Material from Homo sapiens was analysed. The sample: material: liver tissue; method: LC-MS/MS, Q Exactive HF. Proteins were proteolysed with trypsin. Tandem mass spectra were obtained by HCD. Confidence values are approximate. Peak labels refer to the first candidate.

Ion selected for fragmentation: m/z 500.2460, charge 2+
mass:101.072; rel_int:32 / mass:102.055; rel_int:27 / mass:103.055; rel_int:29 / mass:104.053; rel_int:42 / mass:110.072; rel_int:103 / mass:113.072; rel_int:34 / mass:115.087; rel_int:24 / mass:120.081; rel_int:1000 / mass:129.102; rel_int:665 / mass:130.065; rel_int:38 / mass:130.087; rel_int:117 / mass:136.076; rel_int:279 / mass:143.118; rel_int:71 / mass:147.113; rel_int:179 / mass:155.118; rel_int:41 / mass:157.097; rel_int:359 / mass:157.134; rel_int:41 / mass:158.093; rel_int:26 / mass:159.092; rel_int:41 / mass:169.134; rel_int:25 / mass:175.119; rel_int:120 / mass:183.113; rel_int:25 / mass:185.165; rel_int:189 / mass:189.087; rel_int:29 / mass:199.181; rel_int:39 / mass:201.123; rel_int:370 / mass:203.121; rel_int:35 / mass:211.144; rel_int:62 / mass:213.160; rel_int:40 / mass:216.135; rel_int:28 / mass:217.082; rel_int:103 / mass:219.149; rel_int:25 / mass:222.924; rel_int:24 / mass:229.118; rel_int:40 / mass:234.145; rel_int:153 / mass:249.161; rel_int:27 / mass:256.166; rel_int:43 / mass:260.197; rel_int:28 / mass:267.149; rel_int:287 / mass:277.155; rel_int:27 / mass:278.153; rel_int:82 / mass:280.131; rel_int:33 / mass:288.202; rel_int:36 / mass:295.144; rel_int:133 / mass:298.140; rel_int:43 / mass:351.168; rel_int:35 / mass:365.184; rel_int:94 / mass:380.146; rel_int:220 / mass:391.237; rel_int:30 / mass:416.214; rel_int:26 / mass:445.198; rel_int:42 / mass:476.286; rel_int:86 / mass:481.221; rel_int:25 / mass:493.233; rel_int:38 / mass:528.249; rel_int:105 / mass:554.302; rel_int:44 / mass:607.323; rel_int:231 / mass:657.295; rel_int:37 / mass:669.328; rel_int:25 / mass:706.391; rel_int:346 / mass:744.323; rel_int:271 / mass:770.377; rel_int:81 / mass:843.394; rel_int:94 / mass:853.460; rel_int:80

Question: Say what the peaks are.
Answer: y1 +K 147.113 | y2 +S 234.145 | y3 +M 365.184 | y4 +Y 528.249 | y5 +E 657.295 | y6 +S 744.323 | y7 +V 843.394 | b1 +[Carbamyl]-L 157.097 | b2 +V 256.166 | y1-NH3 130.087 | y2-H2O 216.135 | a1 129.102 | internal-SEY 380.146 | immonium E 102.055 | immonium M 104.053 | immonium Y 136.076

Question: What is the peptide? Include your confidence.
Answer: [Carbamyl]-LVSEYMSK - 99%
Probable co-eluting peptide: FFVMTSLR (2+), giving y1 175.119 | y2 288.202 | b2 295.144 | y4 476.286 | y5 607.323 | y6 706.391 | y7 853.460